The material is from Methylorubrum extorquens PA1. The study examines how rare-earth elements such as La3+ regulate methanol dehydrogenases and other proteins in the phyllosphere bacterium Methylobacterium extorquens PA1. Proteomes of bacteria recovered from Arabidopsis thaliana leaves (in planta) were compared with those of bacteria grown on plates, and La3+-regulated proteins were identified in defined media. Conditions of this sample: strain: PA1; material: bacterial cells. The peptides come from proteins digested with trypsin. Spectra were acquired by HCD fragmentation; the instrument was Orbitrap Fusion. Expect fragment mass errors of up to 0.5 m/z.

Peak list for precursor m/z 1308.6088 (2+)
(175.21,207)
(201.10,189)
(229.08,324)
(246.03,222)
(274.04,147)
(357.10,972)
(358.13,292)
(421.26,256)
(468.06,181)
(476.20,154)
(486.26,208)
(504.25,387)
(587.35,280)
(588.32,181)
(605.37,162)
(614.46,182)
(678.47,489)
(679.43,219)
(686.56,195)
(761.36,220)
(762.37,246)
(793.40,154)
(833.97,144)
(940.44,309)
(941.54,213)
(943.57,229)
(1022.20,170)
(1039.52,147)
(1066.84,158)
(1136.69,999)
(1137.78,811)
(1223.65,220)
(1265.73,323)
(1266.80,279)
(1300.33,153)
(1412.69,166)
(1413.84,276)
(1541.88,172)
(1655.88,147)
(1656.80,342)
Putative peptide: AGEPMQFTVNEFEPVFDAADFVR
Conf.: firm, 99%
Formula: C119H170N28O37S
Calculated monoisotopic mass: 2615.2002 Da
Precursor error: +1.1 ppm
Matched intensity: 51%
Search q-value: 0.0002
From protein: Amidinotransferase (gatm, A0A1S1P0T0)
Protein positions: 211-233
Measured neutral mass: 2615.203 Da
Annotated peaks: 175.21 (y1), 421.26 (y3), 486.26 (b5), 614.46 (b6), 678.47 (y6), 679.43 (y6 M+1), 761.36 (b7), 793.40 (y7), 940.44 (y8), 941.54 (y8 M+1), 943.57 (b9-H2O), 1039.52 (y9), 1136.69 (y10), 1137.78 (y10 M+1), 1265.73 (y11), 1266.80 (y11 M+1), 1412.69 (y12), 1541.88 (y13), 1655.88 (y14)